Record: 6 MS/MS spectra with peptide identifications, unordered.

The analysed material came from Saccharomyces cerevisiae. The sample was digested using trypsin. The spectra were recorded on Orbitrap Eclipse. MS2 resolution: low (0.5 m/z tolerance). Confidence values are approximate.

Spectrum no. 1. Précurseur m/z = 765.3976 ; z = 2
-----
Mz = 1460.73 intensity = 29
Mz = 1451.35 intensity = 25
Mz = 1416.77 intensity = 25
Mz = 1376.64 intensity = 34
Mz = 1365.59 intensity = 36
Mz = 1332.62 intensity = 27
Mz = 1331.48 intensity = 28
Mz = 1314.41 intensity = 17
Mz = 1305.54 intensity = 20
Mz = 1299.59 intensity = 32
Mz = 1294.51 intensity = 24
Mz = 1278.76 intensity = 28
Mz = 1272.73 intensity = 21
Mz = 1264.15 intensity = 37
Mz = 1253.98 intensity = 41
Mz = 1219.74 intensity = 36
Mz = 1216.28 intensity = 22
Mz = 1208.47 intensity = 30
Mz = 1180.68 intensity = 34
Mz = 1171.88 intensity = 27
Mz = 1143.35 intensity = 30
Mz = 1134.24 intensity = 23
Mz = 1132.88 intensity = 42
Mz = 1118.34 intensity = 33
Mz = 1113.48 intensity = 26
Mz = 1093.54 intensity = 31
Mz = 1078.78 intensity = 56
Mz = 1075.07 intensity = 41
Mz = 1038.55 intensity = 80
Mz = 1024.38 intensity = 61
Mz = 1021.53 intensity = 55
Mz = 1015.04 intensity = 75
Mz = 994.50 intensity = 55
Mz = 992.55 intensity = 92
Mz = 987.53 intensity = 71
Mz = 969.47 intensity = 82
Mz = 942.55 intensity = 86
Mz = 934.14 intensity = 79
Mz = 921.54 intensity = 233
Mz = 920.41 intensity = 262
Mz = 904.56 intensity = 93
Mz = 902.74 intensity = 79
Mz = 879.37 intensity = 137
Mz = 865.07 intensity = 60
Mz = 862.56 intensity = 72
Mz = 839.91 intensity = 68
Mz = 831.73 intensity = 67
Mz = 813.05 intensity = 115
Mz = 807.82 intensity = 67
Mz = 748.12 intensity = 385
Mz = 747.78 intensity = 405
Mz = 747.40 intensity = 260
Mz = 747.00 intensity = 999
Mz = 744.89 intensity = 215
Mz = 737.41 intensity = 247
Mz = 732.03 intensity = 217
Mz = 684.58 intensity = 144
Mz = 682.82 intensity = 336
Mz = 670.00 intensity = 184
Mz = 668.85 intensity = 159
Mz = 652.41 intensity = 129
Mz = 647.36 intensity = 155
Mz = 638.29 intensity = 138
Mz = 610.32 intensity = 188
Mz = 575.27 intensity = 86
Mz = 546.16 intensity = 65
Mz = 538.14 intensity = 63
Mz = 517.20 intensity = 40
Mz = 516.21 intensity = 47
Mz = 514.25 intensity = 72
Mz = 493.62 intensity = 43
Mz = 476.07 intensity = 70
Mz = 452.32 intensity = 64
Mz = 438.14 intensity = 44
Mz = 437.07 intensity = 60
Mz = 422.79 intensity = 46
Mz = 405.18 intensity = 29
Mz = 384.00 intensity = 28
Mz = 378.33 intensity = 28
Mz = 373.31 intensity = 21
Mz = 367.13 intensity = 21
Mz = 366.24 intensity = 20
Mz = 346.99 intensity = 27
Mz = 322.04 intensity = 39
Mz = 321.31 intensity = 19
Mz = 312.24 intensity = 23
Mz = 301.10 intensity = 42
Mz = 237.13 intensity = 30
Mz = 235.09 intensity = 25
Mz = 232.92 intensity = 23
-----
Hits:
1. FVDFTPATITSLAF (0.85)
2. something unlisted (0.15)
Monoisotopic mass: 1528.7813 Da | Bonds covered: 7 of 13 | Species: Saccharomyces cerevisiae
Fragment ions:
- 920.41: y9
- 610.32: b5
- 879.37: b8
- 992.55: b9
- 538.14: y5
- 1021.53: y10
- 1180.68: b11
- 1093.54: b10
- 237.13: y2

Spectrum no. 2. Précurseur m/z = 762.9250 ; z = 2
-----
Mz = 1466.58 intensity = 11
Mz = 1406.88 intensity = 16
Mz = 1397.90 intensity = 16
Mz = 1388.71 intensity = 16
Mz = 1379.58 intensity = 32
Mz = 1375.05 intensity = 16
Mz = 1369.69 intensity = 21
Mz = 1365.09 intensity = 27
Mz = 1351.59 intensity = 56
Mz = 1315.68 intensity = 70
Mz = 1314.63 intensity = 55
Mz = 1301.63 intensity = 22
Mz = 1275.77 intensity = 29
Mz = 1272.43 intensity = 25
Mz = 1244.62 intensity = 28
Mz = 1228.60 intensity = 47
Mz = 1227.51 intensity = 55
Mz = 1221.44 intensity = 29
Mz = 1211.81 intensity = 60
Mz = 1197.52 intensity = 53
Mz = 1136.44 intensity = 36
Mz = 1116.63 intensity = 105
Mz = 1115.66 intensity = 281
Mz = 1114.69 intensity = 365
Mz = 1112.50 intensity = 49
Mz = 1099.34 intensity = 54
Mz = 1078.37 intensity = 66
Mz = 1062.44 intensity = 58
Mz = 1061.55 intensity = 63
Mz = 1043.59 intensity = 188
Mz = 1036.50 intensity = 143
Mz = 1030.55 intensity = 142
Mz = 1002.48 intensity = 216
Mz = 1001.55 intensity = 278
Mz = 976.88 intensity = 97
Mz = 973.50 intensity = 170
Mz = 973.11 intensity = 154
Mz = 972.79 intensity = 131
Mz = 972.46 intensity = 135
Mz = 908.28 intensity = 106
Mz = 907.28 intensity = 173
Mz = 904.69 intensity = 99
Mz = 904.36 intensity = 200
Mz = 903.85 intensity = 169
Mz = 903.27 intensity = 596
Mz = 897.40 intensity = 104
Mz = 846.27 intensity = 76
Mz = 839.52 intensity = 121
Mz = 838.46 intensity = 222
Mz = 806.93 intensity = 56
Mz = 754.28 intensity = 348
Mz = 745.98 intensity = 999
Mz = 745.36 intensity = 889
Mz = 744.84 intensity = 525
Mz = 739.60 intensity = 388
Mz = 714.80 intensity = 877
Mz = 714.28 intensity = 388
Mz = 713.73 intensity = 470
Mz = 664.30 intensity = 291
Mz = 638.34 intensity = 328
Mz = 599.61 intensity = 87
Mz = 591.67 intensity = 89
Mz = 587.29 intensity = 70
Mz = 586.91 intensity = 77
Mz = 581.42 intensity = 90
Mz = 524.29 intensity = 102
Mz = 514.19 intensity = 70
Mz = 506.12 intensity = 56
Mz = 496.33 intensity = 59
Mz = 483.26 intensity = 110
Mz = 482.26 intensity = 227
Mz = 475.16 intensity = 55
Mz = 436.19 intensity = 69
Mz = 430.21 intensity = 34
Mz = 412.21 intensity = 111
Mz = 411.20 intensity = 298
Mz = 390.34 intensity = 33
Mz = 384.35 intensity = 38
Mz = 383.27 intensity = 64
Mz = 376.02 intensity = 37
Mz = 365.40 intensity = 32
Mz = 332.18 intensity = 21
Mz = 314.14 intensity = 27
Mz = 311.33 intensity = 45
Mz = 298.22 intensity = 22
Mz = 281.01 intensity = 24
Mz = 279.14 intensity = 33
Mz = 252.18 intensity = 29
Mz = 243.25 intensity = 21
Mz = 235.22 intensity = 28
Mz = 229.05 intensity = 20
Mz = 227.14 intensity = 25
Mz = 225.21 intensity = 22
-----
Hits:
1. IPSILYSLGVAPASH (0.95)
2. PISILYSLGVAPASH (0.05)
Monoisotopic mass: 1523.8348 Da | Bonds covered: 10 of 14 | Species: Saccharomyces cerevisiae
Fragment ions, taking the likeliest candidate:
- 1114.69: y11 or b11
- 754.28: parent-H2O^2
- 638.34: y7
- 411.20: y4 or b4
- 1001.55: y10
- 482.26: y5
- 838.46: y9
- 1002.48: y10 M+1
- 1043.59: b10
- 839.52: y9 M+1
- 524.29: b5
- 581.42: y6
- 383.27: a4
- 1211.81: b12
- 496.33: a5
- 1314.63: y13
- 314.14: y3
- 225.21: y2-H2O
- 298.22: b3
- 243.25: y2
- 1369.69: b14

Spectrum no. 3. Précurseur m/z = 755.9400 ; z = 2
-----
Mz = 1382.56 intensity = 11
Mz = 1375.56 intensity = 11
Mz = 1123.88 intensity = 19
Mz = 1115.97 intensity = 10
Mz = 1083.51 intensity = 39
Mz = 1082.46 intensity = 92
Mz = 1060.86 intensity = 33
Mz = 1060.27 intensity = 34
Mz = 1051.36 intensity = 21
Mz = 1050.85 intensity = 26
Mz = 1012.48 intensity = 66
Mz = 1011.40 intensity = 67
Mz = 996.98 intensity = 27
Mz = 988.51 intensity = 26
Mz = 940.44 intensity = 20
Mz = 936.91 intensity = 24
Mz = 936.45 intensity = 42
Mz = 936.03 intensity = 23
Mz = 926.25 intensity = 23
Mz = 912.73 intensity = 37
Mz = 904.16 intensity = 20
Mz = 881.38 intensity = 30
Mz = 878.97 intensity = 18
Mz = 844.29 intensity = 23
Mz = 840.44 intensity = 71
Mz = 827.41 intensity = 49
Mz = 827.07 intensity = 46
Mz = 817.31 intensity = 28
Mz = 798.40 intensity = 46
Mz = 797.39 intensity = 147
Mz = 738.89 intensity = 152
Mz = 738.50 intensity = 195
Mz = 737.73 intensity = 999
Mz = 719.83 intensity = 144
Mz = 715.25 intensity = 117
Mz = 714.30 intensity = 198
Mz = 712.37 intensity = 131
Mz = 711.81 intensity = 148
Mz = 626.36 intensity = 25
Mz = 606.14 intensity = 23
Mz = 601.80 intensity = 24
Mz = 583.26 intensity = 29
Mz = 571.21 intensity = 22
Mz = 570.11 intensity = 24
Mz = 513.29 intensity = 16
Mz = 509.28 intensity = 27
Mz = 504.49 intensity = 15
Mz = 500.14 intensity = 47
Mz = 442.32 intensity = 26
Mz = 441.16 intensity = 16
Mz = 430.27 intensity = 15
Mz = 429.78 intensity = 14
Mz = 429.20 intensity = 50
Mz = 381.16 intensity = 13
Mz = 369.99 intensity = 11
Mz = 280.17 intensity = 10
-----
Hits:
1. TQDLLLLDVAPLSL (0.85)
2. something unlisted (0.15)
Monoisotopic mass: 1509.8654 Da | Bonds covered: 5 of 13
Fragment ions:
- 714.30: y7
- 797.39: b7
- 715.25: y7 M+1
- 1082.46: b10
- 1011.40: b9
- 429.20: y4
- 827.41: y8
- 500.14: y5
- 798.40: b7 M+1
- 1083.51: b10 M+1
- 940.44: y9
- 441.16: b4-NH3

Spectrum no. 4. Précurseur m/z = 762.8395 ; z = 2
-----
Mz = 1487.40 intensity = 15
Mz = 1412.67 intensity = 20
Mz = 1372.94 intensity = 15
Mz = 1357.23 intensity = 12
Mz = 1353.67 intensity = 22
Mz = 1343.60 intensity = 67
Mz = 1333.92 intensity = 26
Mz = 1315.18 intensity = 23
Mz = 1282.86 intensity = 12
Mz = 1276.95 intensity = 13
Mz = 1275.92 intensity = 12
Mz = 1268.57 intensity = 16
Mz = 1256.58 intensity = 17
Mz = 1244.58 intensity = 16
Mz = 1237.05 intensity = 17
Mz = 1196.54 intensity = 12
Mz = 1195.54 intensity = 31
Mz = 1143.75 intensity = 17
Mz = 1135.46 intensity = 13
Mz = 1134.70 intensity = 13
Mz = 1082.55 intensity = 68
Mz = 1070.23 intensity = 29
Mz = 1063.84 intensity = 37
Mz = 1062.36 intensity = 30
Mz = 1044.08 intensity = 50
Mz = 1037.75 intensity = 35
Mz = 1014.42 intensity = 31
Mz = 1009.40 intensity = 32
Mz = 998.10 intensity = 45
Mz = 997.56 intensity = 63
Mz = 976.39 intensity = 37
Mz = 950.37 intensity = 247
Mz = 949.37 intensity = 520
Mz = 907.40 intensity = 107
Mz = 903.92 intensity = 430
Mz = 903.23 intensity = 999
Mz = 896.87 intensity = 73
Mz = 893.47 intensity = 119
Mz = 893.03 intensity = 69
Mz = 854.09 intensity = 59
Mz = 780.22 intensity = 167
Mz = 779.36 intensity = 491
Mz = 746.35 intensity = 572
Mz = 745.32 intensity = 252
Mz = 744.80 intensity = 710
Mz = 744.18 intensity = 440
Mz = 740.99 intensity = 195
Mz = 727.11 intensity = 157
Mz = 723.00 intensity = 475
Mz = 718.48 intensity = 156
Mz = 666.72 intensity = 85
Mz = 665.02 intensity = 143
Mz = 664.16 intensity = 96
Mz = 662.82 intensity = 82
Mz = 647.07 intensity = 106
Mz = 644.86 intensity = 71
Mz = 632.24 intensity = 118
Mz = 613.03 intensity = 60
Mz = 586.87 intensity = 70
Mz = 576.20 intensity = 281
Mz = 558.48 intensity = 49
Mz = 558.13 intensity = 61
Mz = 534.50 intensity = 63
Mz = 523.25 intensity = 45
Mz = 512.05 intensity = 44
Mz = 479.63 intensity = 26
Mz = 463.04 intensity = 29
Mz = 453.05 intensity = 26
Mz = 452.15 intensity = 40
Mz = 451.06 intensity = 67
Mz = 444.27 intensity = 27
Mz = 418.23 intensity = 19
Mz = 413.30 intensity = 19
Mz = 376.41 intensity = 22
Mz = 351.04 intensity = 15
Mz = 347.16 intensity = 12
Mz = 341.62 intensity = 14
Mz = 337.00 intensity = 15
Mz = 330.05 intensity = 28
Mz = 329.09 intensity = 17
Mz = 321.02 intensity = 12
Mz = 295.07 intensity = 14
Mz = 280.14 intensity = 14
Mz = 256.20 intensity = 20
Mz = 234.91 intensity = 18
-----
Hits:
1. YDPSIGIFGMDFY (0.99)
Monoisotopic mass: 1523.6643 Da | Bonds covered: 6 of 12
Fragment ions:
- 746.35: b7
- 949.37: y8
- 779.36: y6
- 576.20: b5
- 780.22: y6 M+1
- 893.47: b8
- 632.24: y5
- 1062.36: y9
- 463.04: b4
- 444.27: y3
- 329.09: y2

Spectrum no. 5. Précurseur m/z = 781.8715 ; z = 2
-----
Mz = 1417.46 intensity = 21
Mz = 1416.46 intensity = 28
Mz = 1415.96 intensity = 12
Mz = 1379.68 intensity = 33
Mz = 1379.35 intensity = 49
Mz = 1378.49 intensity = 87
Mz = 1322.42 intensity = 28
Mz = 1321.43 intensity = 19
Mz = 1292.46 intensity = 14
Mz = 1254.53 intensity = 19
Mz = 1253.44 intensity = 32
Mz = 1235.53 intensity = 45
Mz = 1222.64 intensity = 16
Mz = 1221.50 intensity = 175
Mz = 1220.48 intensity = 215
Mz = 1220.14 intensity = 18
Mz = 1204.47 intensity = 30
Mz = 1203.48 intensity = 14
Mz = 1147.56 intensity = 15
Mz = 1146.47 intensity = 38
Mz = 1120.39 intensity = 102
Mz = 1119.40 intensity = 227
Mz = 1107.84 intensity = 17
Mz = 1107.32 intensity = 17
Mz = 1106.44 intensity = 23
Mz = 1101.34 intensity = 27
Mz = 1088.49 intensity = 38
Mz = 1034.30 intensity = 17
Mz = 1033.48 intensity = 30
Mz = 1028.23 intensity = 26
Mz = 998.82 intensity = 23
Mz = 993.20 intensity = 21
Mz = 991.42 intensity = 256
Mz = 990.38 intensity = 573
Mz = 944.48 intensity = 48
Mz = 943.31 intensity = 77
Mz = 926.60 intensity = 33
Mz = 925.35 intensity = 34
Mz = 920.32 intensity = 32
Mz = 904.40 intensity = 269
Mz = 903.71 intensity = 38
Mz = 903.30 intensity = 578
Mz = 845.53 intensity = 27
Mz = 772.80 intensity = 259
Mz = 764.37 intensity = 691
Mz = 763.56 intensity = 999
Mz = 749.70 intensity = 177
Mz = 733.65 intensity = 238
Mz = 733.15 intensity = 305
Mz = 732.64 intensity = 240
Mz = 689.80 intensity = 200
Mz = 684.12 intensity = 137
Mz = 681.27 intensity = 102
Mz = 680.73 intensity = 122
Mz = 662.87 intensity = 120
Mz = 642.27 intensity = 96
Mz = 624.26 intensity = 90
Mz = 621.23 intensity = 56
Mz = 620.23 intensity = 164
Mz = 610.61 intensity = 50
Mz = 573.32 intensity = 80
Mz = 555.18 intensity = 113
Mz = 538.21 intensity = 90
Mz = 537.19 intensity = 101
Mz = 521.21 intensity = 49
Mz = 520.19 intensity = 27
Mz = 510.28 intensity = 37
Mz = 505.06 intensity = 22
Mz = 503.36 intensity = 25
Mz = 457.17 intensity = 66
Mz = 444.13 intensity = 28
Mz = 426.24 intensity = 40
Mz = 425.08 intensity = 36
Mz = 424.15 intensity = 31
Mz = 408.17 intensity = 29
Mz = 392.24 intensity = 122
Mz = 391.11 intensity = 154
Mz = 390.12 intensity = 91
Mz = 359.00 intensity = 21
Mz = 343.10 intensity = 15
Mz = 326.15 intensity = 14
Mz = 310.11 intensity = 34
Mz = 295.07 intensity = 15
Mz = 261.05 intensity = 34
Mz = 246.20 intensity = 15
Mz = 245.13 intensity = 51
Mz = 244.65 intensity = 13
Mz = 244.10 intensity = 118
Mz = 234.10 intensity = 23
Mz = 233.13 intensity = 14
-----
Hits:
1. LAGTTESPGEYFYK (0.99)
Monoisotopic mass: 1561.7300 Da | Bonds covered: 9 of 13 | Species: Saccharomyces cerevisiae
Fragment ions:
- 903.30: y7
- 990.38: y8
- 772.80: parent-H2O^2
- 991.42: y8 M+1
- 1119.40: y9
- 1220.48: y10
- 689.80: y12^2
- 1221.50: y10 M+1
- 620.23: y4
- 680.73: y12-H2O^2
- 555.18: b6-H2O
- 1120.39: y9 M+1
- 642.27: b7-H2O
- 1378.49: y12
- 573.32: b6
- 943.31: b10
- 457.17: y3
- 621.23: y4 M+1
- 1379.35: y12 M+1
- 944.48: b10 M+1
- 1235.53: b12-H2O
- 426.24: b5-H2O
- 1088.49: b11-H2O
- 310.11: y2
- 925.35: b10-H2O
- 1253.44: b12
- 1416.46: b13
- 444.13: b5
- 1101.34: y9-H2O
- 1106.44: b11
- 1417.46: b13 M+1
- 1254.53: b12 M+1
- 1107.32: b11 M+1
- 343.10: b4

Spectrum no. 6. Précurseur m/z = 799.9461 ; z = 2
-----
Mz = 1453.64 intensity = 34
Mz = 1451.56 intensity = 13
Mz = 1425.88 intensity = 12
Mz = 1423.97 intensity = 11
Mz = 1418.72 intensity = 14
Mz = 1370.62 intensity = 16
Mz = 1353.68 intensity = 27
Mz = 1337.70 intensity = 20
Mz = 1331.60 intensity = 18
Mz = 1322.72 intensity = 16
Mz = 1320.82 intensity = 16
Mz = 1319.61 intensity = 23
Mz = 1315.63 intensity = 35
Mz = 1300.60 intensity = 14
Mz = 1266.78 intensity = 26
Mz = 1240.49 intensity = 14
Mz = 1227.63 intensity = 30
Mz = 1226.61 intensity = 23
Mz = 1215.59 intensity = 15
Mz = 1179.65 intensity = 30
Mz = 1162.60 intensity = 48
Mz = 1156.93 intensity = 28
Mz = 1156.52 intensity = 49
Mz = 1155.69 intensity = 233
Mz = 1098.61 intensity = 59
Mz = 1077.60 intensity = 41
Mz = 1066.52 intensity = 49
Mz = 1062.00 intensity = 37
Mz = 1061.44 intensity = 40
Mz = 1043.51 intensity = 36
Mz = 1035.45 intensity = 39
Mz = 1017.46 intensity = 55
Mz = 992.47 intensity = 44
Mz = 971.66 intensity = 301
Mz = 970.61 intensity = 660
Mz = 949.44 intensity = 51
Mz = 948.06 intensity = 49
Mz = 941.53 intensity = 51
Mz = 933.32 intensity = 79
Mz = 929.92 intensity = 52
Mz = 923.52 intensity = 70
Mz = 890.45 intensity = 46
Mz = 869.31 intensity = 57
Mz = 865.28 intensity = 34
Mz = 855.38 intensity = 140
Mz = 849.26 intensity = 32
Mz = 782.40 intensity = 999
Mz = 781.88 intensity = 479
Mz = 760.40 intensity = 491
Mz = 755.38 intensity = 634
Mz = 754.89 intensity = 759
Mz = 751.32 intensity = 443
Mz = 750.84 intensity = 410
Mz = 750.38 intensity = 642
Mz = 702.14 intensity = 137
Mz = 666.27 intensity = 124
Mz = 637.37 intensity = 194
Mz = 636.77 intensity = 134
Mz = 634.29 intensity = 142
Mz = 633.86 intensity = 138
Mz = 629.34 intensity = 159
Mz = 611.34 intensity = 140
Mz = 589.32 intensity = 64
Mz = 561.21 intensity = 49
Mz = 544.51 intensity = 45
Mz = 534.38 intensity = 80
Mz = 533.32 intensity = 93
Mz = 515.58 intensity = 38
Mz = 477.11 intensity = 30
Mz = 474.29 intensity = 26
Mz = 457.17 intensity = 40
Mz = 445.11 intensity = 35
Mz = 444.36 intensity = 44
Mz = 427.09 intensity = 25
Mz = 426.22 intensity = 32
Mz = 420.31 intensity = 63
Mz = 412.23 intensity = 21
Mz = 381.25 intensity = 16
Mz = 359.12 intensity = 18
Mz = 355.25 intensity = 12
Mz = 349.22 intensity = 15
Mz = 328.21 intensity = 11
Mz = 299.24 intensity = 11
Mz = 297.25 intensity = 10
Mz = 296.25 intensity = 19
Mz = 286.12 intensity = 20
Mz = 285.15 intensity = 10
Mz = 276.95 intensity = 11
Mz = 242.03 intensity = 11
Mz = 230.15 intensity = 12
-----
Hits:
1. LATSAGQPNLLLSASR (0.98)
Monoisotopic mass: 1597.8788 Da | Bonds covered: 8 of 15 | Species: Saccharomyces cerevisiae
Fragment ions:
- 970.61: y9
- 971.66: y9 M+1
- 1155.69: y11
- 629.34: b7
- 855.38: y8-H2O
- 611.34: b7-H2O
- 533.32: y5
- 420.31: y4
- 1098.61: y10
- 1066.52: b11
- 1156.52: y11 M+1
- 1162.60: b12-NH3
- 444.36: b5
- 426.22: b5-H2O
- 1179.65: b12
- 1266.78: b13
- 1319.61: b14-H2O
- 1226.61: y12
- 1337.70: b14